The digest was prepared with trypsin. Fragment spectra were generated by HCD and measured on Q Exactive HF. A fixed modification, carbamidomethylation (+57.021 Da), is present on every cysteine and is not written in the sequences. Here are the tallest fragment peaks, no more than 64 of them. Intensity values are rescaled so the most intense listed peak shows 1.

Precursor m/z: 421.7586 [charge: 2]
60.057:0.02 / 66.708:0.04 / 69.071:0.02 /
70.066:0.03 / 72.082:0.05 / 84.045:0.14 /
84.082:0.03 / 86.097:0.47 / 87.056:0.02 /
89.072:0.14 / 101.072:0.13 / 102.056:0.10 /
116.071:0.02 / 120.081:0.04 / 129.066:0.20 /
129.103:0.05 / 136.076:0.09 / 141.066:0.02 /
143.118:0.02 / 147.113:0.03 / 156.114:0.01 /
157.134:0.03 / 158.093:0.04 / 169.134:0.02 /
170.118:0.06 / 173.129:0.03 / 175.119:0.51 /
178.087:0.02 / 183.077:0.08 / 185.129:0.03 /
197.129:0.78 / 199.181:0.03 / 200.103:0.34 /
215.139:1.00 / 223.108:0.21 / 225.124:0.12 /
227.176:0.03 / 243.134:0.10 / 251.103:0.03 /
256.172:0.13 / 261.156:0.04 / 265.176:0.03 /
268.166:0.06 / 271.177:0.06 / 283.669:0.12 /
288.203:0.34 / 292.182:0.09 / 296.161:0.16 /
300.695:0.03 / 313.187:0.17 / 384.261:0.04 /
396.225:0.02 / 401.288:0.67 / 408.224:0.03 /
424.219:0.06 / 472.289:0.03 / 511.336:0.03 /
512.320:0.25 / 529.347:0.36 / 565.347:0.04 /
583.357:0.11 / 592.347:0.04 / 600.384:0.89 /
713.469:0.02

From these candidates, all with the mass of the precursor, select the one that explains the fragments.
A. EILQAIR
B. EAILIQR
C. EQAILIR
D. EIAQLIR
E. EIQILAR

It's D: EIAQLIR. Tally of matched b and y ions: 6 for A, 4 for B, 4 for C, 9 for D and 5 for E.

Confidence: almost certain, 99%
Ion assignments: 175.119 y1, 288.203 y2, 401.288 y3, 529.347 y4, 265.176 y4++, 600.384 y5, 300.695 y5++, 713.469 y6, 243.134 b2, 158.093 y1-NH3, 271.177 y2-NH3, 384.261 y3-NH3, 511.336 y4-H2O, 512.320 y4-NH3, 583.357 y5-NH3, 292.182 y5-NH3++, 225.124 b2-H2O, 296.161 b3-H2O, 424.219 b4-H2O, 102.056 a1, 215.139 a2, 157.134 int(IA-CO), 185.129 int(IA), 199.181 int(LI-CO), 200.103 int(AQ), 227.176 int(LI), 313.187 int(IAQ), 84.045 Imm-E-H2O, 86.097 Imm-L/I, 101.072 Imm-Q